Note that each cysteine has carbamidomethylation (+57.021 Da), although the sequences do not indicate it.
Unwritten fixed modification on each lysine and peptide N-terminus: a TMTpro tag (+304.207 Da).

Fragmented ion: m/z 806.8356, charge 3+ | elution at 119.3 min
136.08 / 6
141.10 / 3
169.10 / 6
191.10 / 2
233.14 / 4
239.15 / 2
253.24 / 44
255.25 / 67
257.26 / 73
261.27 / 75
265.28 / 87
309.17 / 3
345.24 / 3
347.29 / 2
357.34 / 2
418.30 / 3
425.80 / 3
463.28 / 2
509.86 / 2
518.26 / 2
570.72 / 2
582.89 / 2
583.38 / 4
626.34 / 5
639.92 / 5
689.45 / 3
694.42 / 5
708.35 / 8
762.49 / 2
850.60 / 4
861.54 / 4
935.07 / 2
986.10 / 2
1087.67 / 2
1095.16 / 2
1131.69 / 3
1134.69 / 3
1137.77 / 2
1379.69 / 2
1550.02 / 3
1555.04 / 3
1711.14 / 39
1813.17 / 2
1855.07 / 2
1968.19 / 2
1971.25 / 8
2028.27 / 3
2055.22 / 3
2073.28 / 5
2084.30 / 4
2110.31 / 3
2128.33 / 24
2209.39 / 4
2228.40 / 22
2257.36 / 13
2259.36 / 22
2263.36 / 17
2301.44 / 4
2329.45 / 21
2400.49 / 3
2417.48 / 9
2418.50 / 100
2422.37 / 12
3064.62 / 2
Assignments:
191.10,y2 +TA
708.35,y7
418.30,b1 +L
850.60,b2 +K
425.80,b2^2
509.86,b4^2 +PA
583.38,b5^2 +F
639.92,b6^2 +I
1711.14,b7 +K
1971.25,b9 +PY
2028.27,b10 +G
2228.40,b12 +TV
2329.45,b13 +T
2301.44,a13
2418.50,precursor
136.08,immonium Y
Call: LKPAFIKPYGTVTA (99%)
PTMs: only the fixed ones; Molecular formula: C97[13C]21H191N19[15N]6O27; Precursor error: -0.8 ppm; Intensity explained: 30%; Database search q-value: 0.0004; Observed mass: 2417.485 Da; Peptide ends: one end was not made by the enzyme; Residues whose order the peaks leave open: P3-A4, P8-Y9, T11-V12

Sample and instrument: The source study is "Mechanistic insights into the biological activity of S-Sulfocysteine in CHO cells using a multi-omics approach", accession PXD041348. The analysed material came from Cricetulus griseus. Sample conditions: run type: fraction series; strain: CHO-K1 GS; material: cells; extract: tryptic peptides, high pH reversed-phase fraction; fraction: fraction 4. Digested with trypsin. MS used: timsTOF Pro.